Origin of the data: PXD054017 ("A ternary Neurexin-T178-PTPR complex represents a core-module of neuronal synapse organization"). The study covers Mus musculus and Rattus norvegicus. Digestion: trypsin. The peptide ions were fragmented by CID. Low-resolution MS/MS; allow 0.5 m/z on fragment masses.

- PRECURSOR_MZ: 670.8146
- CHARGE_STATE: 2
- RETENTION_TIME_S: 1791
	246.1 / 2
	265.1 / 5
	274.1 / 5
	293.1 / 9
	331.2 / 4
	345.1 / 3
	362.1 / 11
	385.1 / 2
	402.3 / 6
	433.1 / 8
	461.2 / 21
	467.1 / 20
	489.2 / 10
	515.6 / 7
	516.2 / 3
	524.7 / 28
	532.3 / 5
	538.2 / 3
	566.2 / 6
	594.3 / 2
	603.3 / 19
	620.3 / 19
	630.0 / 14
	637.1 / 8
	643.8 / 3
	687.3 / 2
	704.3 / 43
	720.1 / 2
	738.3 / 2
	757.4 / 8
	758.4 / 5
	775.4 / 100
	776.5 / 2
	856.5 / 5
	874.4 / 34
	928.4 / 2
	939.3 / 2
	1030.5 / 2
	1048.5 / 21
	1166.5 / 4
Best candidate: YEC(+71.04)VATNSAGVR [90%]
Elemental formula: C55H89N17O20S; Precursor mass error: -3.3 ppm; Matched intensity: 76%; Bonds covered: 10 of 11; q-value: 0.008; Observed mass: 1339.615 Da
Peak identities:
274.1: y2 +VR
331.2: y3 +G
402.3: y4 +A
489.2: y5 +S
603.3: y6 +N
704.3: y7 +T
775.4: y8 +A
874.4: y9 +V
1048.5: y10 +C(+71.04)
524.7: y10++
293.1: b2 +YE
467.1: b3 +C(+71.04)
566.2: b4 +V
637.1: b5 +A
738.3: b6 +T
939.3: b8 +NS
1166.5: b11 +AGV
687.3: y7-NH3
757.4: y8-H2O
856.5: y9-H2O
1030.5: y10-H2O
265.1: a2
538.2: a4
776.5: y8 13C